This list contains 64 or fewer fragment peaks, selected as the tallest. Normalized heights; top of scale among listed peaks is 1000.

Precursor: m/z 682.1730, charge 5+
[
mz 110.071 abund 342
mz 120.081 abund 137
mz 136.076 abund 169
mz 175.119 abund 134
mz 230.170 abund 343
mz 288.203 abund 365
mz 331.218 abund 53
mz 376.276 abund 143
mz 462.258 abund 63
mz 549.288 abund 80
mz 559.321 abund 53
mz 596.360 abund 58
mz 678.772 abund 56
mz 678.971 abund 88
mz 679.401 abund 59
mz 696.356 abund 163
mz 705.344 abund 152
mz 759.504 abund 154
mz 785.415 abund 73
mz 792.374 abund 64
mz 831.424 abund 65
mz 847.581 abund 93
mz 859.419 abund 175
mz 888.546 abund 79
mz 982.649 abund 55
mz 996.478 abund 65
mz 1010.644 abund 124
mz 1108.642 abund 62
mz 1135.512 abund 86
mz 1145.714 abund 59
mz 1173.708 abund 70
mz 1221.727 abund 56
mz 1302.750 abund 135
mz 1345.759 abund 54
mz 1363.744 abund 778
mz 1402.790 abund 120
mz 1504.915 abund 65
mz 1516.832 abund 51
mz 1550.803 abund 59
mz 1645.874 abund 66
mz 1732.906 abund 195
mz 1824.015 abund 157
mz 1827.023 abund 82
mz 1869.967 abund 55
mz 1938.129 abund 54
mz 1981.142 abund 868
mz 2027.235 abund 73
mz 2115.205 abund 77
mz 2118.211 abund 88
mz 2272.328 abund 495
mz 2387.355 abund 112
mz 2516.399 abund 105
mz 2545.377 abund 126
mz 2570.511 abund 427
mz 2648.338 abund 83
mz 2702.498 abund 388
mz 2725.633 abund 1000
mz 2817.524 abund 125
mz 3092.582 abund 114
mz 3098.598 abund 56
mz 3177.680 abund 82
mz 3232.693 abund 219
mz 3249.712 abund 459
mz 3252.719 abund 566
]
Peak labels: 175.119 = y1, 759.504 = y4, 888.546 = y5, 2272.328 = y12, 2387.355 = y13, 2516.399 = y14, 2702.498 = y16, 2817.524 = y17, 331.218 = b1, 462.258 = b2, 705.344 = b4, 792.374 = b5, 1135.512 = b8, 2648.338 = b16, 678.772 = parent-NH3^5, 120.081 = immonium F, 136.076 = immonium Y, 230.170 = cleaved tag, 678.971 = parent-NH3^5 isotope
Call: (tmt)-TMQDSVEDFK(tmt)TK(tmt)YEEEINK(tmt)R
Confidence: almost certain
Modified residues: a TMT 6/10/11-plex tag on the N-terminus, a TMT 6/10/11-plex tag on K10, a TMT 6/10/11-plex tag on K12 and a TMT 6/10/11-plex tag on K19
Molecular formula: C138[13C]16H248N32[15N]4O47S
Mass error: +0.7 ppm
Backbone bonds with an ion: 11 of 19
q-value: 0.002
Source protein: Keratin, type II cytoskeletal 4 (KRT4, P19013)
Residues: 215-234
Taxon: Homo sapiens
Stretches of unproven order: F9-E15, I17-K19

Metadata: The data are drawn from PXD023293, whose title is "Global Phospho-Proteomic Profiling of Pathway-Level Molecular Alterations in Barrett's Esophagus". Sample origin: Homo sapiens. The sample: material: esophageal biopsy; multiplexed: Barrett's esophagus, paired adjacent normal and non-Barrett's control biopsies. Protease: trypsin. Instrument: Q Exactive HF-X. Charge deconvolution was applied to those fragments whose charge was readable.